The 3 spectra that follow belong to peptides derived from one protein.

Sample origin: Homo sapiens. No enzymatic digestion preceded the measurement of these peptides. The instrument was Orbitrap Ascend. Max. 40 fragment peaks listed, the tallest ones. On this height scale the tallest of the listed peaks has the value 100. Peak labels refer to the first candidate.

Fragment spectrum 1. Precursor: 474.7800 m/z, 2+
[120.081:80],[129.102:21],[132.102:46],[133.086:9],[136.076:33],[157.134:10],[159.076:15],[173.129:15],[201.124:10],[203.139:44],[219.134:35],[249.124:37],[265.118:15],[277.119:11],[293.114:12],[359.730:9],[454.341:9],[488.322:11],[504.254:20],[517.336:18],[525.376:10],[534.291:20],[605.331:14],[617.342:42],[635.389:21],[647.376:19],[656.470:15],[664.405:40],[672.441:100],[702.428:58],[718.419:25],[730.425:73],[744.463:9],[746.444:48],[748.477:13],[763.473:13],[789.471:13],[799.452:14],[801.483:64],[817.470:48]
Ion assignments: 120.081 = immonium F | 132.102 = y1 | 201.124 = y2-H2O | 219.134 = y2 | 249.124 = a2 | 277.119 = b2 | 504.254 = b4 | 617.342 = b5 | 672.441 = y6 | 702.428 = a6 | 730.425 = b6 | 799.452 = b7-H2O | 801.483 = y7
Candidate peptides:
1. FEARIISL (confidence 99%)

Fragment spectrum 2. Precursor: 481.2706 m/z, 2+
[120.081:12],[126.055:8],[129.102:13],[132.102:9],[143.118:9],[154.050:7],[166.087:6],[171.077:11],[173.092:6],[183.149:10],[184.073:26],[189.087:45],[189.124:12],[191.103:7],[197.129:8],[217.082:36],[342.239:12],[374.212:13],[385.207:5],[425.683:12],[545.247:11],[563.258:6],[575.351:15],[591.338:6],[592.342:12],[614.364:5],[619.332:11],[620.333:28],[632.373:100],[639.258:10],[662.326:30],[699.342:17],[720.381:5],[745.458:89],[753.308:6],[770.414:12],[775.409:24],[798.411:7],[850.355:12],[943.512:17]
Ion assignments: 132.102 = y1 | 189.087 = a2 | 217.082 = b2 | 575.351 = y5 | 614.364 = y6-H2O | 632.373 = y6 | 745.458 = y7
Candidate peptides:
1. SELGSVRTL (confidence 99%)

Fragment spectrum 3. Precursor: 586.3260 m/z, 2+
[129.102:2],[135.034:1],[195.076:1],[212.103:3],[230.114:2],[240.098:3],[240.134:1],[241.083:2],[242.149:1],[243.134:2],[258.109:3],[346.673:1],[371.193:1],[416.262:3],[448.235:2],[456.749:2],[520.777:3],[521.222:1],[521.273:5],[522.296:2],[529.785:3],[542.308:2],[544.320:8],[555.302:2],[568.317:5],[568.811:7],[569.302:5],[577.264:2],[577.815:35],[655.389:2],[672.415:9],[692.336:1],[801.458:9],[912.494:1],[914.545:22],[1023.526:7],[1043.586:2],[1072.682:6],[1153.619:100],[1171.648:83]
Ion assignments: 230.114 = a2 | 240.098 = b2-H2O | 241.083 = b2-NH3 | 242.149 = y2-H2O | 243.134 = y2-NH3 | 258.109 = b2 | 371.193 = b3 | 416.262 = y3 | 448.235 = b7-NH3++ | 456.749 = b7++ | 520.777 = b8++ | 522.296 = y8++ | 542.308 = EKQR internal | 544.320 = y4 | 577.815 = parent-NH3++ | 655.389 = y5-NH3 | 672.415 = y5 | 801.458 = y6 | 912.494 = b7 | 914.545 = y7 | 1023.526 = b8-NH3 | 1043.586 = y8 | 1171.648 = parent
Candidate peptides:
1. QELEKQRQL (confidence 99%)

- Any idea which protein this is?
  Plectin (PLEC, Q15149).